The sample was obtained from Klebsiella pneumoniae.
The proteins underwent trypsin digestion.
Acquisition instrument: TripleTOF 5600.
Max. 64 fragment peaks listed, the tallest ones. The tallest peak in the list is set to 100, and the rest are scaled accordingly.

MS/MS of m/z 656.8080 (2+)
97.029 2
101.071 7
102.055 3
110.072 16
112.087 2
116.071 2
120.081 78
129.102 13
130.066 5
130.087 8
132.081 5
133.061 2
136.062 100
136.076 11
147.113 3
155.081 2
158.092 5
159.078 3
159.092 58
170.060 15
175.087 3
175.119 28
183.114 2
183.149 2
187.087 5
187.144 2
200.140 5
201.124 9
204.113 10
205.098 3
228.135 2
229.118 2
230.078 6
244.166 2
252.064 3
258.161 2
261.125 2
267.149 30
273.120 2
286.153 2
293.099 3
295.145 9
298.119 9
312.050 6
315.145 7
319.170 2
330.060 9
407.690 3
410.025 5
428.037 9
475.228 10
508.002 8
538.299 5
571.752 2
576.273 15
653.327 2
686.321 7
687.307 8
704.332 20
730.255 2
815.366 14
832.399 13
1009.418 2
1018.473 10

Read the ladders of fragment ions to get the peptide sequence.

A neutral mass of 1311.601 Da follows from the precursor at m/z 656.8080 with charge 2+.

y ladder, read from the C-terminal end, beginning with water plus a proton (19.018):
y1 175.119: +156.101 = R
y? 475.228: +300.109 = a gap that may be H + Y, or N + W (this step gives no order)
y? 576.273: +101.045 = T
y? 704.332: +128.059 = Q
y? 832.399: +128.067 = Q
y? 1018.473: +186.074 = W
Difference between MH+ and the last y ion: 294.14 = a mass that would fit F + F

Combined: [294.14]WQQT[300.109]R. These steps give only the mass of each gap.

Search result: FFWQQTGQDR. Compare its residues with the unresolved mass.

FF accounts for the 294.14 gap (calc. 294.137).
GQD accounts for the 300.109 gap (calc. 300.107).
Peptide mass: 1311.600 Da (calculated).

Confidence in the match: 0.99
Identified fragments: 175.119 [y_1] | 475.228 [y_4] | 576.273 [y_5] | 704.332 [y_6] | 832.399 [y_7] | 1018.473 [y_8] | 295.145 [b_2] | 158.092 [y_1-NH3] | 273.120 [y_2-NH3] | 686.321 [y_6-H2O] | 687.307 [y_6-NH3] | 815.366 [y_7-NH3] | 407.690 [y_7-H2O^2] | 267.149 [a_2] | 159.078 [int TG] | 315.145 [int WQ] | 101.071 [Imm-Q] | 112.087 [Imm-R-NH3] | 120.081 [Imm-F] | 159.092 [Imm-W]